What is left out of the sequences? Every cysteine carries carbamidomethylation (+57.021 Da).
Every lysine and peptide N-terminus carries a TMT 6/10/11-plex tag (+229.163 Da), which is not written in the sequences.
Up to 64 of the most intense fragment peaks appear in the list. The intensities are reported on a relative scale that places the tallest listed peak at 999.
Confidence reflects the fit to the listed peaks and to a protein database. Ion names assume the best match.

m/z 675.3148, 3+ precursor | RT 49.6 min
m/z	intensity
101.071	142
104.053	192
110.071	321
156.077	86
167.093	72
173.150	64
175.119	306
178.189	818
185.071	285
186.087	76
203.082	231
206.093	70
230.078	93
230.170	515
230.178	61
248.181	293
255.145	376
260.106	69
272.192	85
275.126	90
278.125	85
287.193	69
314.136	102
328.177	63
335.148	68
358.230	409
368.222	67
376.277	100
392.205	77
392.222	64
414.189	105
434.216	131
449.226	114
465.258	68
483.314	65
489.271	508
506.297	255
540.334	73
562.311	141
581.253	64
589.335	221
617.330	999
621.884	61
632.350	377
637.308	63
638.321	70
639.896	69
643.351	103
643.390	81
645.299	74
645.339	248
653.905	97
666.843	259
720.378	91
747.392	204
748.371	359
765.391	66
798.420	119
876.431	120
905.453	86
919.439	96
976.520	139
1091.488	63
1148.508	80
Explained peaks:
| m/z | ion |
|---|---|
| 255.145 | y2 |
| 392.205 | y3 |
| 449.226 | y4 |
| 562.311 | y5 |
| 747.392 | y8 |
| 919.439 | y10 |
| 1091.488 | y12 |
| 1148.508 | y13 |
| 358.230 | b1 |
| 489.271 | b2 |
| 617.330 | b3 |
| 748.371 | b4 |
| 876.431 | b5 |
| 589.335 | a3 |
| 720.378 | a4 |
| 186.087 | internal-GGA |
| 230.078 | internal-GGD |
| 101.071 | Q immonium |
| 104.053 | M immonium |
| 110.071 | H immonium |
| 230.170 | whole tag |
Best match: QMQMQGGDGDGGALGHHV
Confidence: confident
Alternatives: none
PTMs: only the fixed ones | Theoretical neutral mass: 2022.9203 Da | Intensity explained: 47% | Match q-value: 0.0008 | Source protein: Septin-2 (SEPTIN2, Q15019) | Taxon: Homo sapiens | Cleavage: one end was not made by the enzyme

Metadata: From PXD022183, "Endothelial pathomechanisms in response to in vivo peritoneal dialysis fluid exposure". The specimen is from Homo sapiens. enzyme=trypsin. Fragment spectra were generated by HCD and measured on Q Exactive.